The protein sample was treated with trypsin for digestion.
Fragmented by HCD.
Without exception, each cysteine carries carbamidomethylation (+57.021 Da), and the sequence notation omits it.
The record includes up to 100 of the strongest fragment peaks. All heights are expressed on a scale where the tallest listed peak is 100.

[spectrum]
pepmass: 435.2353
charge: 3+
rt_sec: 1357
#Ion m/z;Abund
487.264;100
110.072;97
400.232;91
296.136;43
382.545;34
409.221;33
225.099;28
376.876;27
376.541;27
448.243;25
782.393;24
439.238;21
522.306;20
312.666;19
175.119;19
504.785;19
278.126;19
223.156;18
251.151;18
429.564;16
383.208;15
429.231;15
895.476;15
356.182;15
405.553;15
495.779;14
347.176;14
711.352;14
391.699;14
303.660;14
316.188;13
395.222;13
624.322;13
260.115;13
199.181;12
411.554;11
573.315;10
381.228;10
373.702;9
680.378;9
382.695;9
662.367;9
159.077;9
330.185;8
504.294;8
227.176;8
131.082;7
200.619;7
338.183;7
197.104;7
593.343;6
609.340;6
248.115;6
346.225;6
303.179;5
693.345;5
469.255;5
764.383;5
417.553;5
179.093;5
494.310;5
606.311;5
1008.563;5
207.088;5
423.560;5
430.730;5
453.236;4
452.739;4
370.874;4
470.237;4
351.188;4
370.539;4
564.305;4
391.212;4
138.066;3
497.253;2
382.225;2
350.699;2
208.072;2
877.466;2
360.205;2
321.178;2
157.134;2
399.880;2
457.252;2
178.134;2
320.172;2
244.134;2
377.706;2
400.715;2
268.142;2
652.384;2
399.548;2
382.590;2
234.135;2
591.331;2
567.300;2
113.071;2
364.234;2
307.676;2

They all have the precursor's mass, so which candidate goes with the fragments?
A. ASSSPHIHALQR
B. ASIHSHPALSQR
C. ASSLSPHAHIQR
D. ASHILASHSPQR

D = ASHILASHSPQR. Matched b and y ions per candidate: 4 for A, 7 for B, 4 for C and 24 for D.

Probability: 0.99
Fragment ions: y1 175.12; y2 303.18; y3 400.23; y3^2+ 200.62; y4 487.26; y4^2+ 244.13; y5 624.32; y5^2+ 312.67; y6 711.35; y6^2+ 356.18; y7 782.39; y7^2+ 391.70; y8 895.48; y8^2+ 448.24; y9 1008.56; y9^2+ 504.79; y10^2+ 573.32; y10^3+ 382.55; y11^3+ 411.55; b2 159.08; b3 296.14; b4 409.22; b5 522.31; b6 593.34; b7 680.38; b9^2+ 452.74; y3-NH3 383.21; y4-H2O 469.26; y4-NH3 470.24; y5-H2O 606.31; y5-H2O^2+ 303.66; y6-H2O 693.35; y6-H2O^2+ 347.18; y7-H2O 764.38; y7-H2O^2+ 382.70; y8-H2O 877.47; y8-H2O^2+ 439.24; y9-H2O^2+ 495.78; y10-H2O^2+ 564.31; b3-H2O 278.13; b4-H2O 391.21; b5-H2O 504.29; b7-H2O 662.37; a2 131.08; a3 268.14; a4 381.23; a5 494.31; a7 652.38; parent-H2O^3+ 429.23; parent-NH3^3+ 429.56; int(SH-CO) 197.10; int(IL-CO) 199.18; int(SH-H2O) 207.09; int(HI-CO) 223.16; int(SH) 225.10; int(IL) 227.18; int(HI) 251.15; int(SHI-H2O) 320.17; int(SHI) 338.18; int(HIL) 364.23; immonium H 110.07; b9^2+ 13C 453.24